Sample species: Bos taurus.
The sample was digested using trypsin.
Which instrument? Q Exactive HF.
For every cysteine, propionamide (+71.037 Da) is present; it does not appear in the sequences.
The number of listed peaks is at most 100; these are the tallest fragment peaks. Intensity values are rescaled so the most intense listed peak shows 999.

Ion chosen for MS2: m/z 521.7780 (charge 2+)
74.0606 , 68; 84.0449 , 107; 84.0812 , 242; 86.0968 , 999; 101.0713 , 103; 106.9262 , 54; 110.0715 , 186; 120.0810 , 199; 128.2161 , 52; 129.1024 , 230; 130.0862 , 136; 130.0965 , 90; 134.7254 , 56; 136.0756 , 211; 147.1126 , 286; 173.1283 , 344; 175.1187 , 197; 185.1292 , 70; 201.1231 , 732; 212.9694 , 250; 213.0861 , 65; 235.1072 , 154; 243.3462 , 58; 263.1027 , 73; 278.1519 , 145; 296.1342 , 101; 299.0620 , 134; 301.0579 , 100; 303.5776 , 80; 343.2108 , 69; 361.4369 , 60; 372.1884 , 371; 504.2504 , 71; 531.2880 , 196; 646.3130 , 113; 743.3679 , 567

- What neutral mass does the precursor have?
  Applying (m/z − 1.00728) × 2 yields 1041.541 Da.

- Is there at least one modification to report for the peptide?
  No modifications to list.

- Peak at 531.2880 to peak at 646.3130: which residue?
  The difference is 115.0250, which corresponds to aspartate (D), residue mass 115.0269.

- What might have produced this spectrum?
  SLVPDGVAER
ID confidence: almost certain

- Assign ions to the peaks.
  84.0449 immonium E-18 | 86.0968 immonium L/I | 173.1283 a2 | 175.1187 y1 | 201.1231 b2 | 213.0861 PD internal | 372.1884 y7(2+) | 531.2880 y5 | 646.3130 y6 | 743.3679 y7

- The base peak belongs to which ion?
  The peak at m/z 86.0968 is assigned to immonium L/I, which represents the immonium ion of leucine or isoleucine.

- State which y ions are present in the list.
  y1, y5, y6 and y7.

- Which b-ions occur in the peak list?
  b2.